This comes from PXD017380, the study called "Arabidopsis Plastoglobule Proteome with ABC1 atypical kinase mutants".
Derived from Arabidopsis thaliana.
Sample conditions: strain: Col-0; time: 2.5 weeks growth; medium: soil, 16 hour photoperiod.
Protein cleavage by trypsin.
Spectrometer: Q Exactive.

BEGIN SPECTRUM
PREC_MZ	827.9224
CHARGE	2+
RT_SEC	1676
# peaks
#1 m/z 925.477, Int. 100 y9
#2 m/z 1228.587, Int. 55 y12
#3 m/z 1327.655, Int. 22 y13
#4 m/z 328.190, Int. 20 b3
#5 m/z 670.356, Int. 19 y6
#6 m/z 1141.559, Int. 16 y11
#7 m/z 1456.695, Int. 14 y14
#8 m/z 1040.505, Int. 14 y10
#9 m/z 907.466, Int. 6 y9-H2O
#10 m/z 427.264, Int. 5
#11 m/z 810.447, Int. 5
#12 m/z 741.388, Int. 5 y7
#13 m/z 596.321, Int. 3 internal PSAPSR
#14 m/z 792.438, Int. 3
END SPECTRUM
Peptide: VVEVSTDPSAPSRPVD
Posterior probability: 0.99
Elemental formula: C70H115N19O27
Theoretical neutral mass: 1653.8210 Da
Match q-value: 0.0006
Specificity: one end was not made by the enzyme